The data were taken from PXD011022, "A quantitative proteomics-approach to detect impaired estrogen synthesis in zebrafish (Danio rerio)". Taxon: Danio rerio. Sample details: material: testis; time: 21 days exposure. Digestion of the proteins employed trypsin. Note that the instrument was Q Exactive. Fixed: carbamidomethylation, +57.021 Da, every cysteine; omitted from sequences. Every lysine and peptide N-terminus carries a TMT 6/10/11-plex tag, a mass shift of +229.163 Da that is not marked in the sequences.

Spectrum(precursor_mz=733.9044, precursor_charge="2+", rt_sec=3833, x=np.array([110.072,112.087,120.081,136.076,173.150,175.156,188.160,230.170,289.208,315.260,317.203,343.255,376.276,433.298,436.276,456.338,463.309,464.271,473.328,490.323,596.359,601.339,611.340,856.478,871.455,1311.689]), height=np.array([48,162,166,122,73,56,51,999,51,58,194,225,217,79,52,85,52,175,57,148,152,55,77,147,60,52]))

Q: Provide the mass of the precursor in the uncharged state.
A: 1465.794 Da, i.e. (m/z − 1.00728) × 2.

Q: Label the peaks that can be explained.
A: 230.170: intact tag | 376.276: y1 | 317.203: b1 | 464.271: b2 | 120.081: immonium F | 596.359: y3 | 856.478: y5 | 136.076: immonium Y | 433.298: y2 | 611.340: b3 | 871.455: b5 | 436.276: a2 | 289.208: a1

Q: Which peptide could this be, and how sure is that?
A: {"SFFPYYGK": "firm, 99%"}

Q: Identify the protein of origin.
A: Sodium/potassium-transporting ATPase subunit beta (atp1b3b, Q9DGI4), residues 210 to 217.

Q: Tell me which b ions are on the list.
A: b1, b2, b3 and b5.

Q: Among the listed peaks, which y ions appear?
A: y1, y2, y3 and y5.